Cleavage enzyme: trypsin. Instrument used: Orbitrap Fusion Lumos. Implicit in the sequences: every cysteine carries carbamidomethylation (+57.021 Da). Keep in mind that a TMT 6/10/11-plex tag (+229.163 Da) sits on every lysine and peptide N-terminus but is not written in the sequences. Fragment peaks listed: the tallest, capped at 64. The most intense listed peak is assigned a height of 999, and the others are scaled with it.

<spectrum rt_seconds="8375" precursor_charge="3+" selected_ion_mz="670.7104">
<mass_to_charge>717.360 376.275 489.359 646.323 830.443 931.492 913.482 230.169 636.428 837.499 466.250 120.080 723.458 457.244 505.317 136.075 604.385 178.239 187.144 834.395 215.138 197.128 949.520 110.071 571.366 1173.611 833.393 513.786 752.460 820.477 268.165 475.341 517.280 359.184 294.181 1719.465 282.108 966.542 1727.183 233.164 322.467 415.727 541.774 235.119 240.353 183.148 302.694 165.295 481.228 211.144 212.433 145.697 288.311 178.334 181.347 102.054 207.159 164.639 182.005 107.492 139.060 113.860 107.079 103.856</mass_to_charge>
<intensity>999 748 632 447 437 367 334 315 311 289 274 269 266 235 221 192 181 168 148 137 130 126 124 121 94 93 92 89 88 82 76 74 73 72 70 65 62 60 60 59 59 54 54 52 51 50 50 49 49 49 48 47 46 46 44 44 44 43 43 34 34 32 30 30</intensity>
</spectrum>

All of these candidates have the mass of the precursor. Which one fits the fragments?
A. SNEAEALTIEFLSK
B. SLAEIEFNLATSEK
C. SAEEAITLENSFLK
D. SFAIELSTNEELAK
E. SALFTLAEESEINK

C, SAEEAITLENSFLK.

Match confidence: confident
Labelled peaks: b5 at 717.360, y1 at 376.275, y2 at 489.359, b4 at 646.323, b6 at 830.443, b7 at 931.492, b7-18 at 913.482, whole tag at 230.169, y3 at 636.428, y5 at 837.499, F immonium at 120.080, y4 at 723.458, internal IT-28 at 187.144, internal IT at 215.138, internal IT-18 at 197.128, y6-17 at 949.520, b9 at 1173.611, y5-17 at 820.477, b3 at 517.280, y6 at 966.542, E immonium at 102.054